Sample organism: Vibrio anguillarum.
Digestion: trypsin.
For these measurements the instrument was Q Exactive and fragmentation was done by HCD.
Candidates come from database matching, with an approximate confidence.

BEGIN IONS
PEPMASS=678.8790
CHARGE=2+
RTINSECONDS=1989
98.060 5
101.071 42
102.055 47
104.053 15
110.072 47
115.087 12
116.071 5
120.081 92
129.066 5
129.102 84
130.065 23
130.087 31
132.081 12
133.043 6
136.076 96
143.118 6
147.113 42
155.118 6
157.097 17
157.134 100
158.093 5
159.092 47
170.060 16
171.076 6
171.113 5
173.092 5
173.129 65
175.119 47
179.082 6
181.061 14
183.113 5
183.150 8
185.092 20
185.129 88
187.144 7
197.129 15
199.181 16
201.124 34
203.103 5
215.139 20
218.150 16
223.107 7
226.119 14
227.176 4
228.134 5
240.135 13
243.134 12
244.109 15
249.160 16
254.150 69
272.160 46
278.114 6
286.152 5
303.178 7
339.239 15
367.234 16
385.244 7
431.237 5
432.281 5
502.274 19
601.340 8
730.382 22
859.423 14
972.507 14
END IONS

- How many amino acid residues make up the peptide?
  12 residues in total.

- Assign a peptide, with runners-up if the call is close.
  1) ALSILEEVAQQR | 99%

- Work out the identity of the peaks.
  {"157.134": "a2", "185.129": "b2", "254.150": "b3-H2O", "175.119": "y1", "102.055": "immonium E", "272.160": "b3", "101.071": "immonium Q", "730.382": "y6", "502.274": "y4", "367.234": "b4-H2O", "859.423": "y7", "972.507": "y8", "601.340": "y5", "385.244": "b4", "303.178": "y2", "431.237": "y3", "286.152": "y2-NH3", "158.093": "y1-NH3"}